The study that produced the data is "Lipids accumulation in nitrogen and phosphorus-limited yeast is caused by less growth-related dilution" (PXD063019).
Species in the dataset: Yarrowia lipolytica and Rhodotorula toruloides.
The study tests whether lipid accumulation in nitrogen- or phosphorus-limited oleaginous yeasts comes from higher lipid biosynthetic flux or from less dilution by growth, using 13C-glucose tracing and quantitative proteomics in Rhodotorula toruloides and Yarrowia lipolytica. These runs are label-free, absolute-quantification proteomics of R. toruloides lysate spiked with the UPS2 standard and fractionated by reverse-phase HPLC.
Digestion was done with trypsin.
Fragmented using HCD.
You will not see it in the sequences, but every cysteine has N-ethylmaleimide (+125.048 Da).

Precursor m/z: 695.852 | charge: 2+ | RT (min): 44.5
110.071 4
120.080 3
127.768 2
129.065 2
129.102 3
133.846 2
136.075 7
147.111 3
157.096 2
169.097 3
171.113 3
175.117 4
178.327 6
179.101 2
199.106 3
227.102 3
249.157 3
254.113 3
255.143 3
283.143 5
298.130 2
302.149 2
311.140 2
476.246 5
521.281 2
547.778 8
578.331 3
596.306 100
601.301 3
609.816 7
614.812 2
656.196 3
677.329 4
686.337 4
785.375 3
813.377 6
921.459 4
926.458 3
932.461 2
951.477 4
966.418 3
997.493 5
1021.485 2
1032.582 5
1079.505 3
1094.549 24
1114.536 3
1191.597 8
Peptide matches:
- AGAPPAIYEGGPYK | near certain
Elemental formula: C65H95N15O19
Theoretical neutral mass: 1389.6929 Da
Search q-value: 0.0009
Order not fixed by the main ion series: A1-G2, Y8-Y13
Annotated peaks: 596.306 y11 2+; 1094.549 y10; 1191.597 y11; 547.778 y10 2+; 136.075 immonium Y; 813.377 y7; 997.493 y9; 578.331 b7; 147.111 y1; 169.097 internal AP; 926.458 y8; 129.102 y1-H2O; 129.065 b2